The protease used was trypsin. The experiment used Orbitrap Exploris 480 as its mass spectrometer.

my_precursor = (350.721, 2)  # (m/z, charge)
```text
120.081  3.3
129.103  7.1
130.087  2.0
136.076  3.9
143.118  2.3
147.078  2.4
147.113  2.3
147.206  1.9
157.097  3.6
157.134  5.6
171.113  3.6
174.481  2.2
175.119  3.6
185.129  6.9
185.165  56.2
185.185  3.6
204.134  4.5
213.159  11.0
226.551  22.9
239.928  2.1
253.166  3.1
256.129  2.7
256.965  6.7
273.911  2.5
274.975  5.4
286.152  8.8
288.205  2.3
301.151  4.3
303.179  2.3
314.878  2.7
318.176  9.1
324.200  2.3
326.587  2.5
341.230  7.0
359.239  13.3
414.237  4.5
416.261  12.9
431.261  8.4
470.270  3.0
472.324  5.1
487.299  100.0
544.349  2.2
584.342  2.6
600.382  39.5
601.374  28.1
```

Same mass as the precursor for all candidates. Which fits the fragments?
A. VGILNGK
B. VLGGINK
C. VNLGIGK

Candidate A. Matched b and y fragment ions: 6 for A, 4 for B and 3 for C.

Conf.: secure
Assigned peaks: 129.103 is a2, 130.087 is y1-NH3, 147.113 is y1, 157.097 is b2, 204.134 is y2, 301.151 is y3-NH3, 318.176 is y3, 414.237 is y4-NH3, 431.261 is y4, 544.349 is y5, 584.342 is y6-NH3